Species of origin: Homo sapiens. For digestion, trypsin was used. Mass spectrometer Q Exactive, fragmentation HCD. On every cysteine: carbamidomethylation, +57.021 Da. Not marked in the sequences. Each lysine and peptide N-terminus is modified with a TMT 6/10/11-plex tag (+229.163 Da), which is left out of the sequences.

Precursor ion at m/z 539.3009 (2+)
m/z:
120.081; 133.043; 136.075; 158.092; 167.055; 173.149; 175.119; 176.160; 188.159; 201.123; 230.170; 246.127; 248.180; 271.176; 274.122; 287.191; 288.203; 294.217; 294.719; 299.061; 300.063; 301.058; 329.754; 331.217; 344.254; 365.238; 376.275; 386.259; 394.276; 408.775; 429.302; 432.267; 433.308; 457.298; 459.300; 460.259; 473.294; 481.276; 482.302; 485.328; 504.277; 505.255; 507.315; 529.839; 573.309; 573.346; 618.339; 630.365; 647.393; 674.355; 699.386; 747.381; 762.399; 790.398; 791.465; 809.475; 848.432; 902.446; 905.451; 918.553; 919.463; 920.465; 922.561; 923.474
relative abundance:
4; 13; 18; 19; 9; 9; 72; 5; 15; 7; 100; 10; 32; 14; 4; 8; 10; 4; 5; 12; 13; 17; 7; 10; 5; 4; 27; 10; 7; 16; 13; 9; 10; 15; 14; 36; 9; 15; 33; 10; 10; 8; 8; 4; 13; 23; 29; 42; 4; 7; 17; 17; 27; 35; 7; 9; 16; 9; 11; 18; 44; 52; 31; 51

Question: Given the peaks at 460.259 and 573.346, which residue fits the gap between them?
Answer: The separation is 113.087, consistent with leucine or isoleucine (L/I) at residue mass 113.084.

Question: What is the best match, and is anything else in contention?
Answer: TELGCLR - firm

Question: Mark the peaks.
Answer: {"y1 +R": 175.119, "y2 +L": 288.203, "y4 +GC": 505.255, "y5 +L": 618.339, "y6 +E": 747.381, "b1 +T": 331.217, "b2 +E": 460.259, "b3 +L": 573.346, "b4 +G": 630.365, "b5 +C": 790.398, "y1-NH3": 158.092, "y2-NH3": 271.176, "a2": 432.267, "a5": 762.399, "immonium C(cam)": 133.043, "cleaved tag": 230.170}